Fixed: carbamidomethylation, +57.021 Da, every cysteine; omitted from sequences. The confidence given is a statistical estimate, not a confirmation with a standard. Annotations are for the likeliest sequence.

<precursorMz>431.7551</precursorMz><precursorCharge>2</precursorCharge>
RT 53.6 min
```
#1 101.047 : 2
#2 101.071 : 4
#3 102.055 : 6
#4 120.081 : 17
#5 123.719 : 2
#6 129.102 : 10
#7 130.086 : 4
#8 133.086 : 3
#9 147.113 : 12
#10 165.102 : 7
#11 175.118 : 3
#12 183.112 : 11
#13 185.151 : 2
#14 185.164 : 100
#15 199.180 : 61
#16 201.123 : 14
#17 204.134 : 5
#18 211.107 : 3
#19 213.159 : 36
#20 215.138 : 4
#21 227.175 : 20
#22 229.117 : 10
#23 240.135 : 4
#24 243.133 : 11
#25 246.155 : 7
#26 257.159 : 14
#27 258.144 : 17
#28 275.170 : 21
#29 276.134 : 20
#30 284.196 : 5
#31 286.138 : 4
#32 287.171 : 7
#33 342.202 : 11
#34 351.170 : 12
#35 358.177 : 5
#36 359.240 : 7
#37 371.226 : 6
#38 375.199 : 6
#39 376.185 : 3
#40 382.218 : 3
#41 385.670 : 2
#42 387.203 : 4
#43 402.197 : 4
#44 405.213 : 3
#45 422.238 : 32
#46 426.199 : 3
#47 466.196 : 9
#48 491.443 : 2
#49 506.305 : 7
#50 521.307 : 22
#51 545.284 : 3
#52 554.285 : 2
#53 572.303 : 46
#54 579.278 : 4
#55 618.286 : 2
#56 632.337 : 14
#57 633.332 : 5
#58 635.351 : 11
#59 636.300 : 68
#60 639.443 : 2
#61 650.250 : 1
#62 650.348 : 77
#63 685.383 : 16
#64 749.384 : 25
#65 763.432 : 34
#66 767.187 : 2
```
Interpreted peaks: 147.113 y1, 275.170 y2, 422.238 y3, 521.307 y4, 650.348 y5, 763.432 y6, 382.218 y6++, 213.159 b2, 342.202 b3, 129.102 y1-H2O, 130.086 y1-NH3, 257.159 y2-H2O, 258.144 y2-NH3, 405.213 y3-NH3, 632.337 y5-H2O, 185.164 a2, 201.123 int(EV-CO), 211.107 int(EV-H2O), 215.138 int(LE-CO), 229.117 int(EV), 243.133 int(LE), 276.134 int(FQ), 358.177 int(EVF-H2O), 375.199 int(VFQ), 376.185 int(EVF), 101.071 immonium Q, 102.055 immonium E, 120.081 immonium F
Putative peptide: VLEVFQK, probability 99%
Mods: none; Error: -0.4 ppm; Bonds covered: 6 of 6; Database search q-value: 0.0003; Taxon: Marchantia polymorpha; Measured neutral mass: 861.496 Da; Residues whose order the peaks leave open: none
Likely interfering peptide: ILGLDM(ox)GK (2+, m/z 431.74): 204.134 y2, 227.175 b2, 284.196 b3, 351.170 y3, 466.196 y4, 579.278 y5, 636.300 y6, 749.384 y7

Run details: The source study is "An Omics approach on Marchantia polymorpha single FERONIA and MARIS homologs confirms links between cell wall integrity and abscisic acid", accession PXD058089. The sample was prepared from Marchantia polymorpha. The protease here was trypsin. Fragmentation: HCD; instrument: Q Exactive Plus.